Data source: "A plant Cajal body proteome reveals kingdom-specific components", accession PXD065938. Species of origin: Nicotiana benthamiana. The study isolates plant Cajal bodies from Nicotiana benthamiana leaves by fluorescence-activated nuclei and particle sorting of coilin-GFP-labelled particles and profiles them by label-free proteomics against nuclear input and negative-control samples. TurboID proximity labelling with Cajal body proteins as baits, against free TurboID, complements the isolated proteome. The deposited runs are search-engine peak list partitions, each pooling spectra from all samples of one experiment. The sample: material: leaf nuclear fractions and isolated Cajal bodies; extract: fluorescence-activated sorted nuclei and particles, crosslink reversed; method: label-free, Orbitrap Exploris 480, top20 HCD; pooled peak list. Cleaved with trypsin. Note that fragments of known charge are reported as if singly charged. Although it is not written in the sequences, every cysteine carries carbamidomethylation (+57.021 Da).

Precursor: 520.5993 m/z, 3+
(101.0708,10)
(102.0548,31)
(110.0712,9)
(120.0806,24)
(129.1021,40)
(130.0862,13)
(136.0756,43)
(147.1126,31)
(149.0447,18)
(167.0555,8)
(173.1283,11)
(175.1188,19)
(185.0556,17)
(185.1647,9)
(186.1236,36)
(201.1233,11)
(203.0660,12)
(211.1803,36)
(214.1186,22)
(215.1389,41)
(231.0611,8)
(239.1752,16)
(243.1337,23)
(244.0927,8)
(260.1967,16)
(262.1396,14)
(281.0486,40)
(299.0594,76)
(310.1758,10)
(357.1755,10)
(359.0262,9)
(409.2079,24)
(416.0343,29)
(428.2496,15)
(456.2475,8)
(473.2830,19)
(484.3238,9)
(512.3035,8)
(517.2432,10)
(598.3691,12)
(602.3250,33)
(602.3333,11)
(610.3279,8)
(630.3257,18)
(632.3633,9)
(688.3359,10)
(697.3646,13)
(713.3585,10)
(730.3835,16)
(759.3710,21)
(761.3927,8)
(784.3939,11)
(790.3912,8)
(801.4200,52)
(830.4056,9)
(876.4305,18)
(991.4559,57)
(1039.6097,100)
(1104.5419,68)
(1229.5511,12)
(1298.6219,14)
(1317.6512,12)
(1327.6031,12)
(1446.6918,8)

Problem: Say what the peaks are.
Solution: 147.1126: y1, 260.1967: y2, 632.3633: y5, 876.4305: y7, 991.4559: y8, 1104.5419: y9, 1317.6512: y11, 1446.6918: y12, 243.1337: b2, 357.1755: b3, 456.2475: b4, 129.1021: y1-18, 130.0862: y1-17, 215.1389: a2, 428.2496: a4, 102.0548: Imm-E

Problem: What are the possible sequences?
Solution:
#1 LENVIDDEDEKLK | confident
Probable second peptide in the scan: KLCDIEAQENALR/3 at m/z 520.60, with 175.1188: y1, 473.2830: y4, 517.2432: b4, 602.3250: y5, 630.3257: b5, 730.3835: y6, 759.3710: b6, 801.4200: y7, 830.4056: b7